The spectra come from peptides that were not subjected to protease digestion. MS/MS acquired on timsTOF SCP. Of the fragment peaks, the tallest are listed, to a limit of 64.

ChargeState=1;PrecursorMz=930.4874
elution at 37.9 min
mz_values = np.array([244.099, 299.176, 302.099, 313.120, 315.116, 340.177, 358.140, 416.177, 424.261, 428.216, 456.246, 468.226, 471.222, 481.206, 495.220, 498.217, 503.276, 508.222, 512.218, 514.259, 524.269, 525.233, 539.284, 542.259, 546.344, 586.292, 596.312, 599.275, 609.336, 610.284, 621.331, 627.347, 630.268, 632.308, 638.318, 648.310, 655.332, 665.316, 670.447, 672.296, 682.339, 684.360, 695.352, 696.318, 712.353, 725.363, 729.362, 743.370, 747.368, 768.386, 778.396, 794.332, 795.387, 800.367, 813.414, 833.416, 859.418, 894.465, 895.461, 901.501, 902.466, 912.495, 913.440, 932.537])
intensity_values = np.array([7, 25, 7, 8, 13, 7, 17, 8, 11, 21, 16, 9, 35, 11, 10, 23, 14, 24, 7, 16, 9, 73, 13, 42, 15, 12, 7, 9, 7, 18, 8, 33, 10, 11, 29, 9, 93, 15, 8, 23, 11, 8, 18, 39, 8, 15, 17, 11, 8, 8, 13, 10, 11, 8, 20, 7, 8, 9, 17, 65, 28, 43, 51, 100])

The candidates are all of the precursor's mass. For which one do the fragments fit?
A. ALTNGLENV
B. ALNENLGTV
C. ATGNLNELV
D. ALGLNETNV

It is B, ALNENLGTV. Tally of matched b and y ions: 2 for A, 9 for B, 2 for C and 2 for D.

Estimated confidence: almost certain, 99%
Assignments:
- 299.176: b3
- 428.216: b4
- 503.276: y5
- 514.259: a5
- 525.233: b5-NH3
- 542.259: b5
- 627.347: a6
- 632.308: y6
- 638.318: b6-NH3
- 655.332: b6
- 684.360: a7
- 695.352: b7-NH3
- 712.353: b7
- 729.362: y7-NH3
- 795.387: b8-H2O
- 813.414: b8
- 859.418: y8
- 912.495: parent-H2O
- 913.440: parent-NH3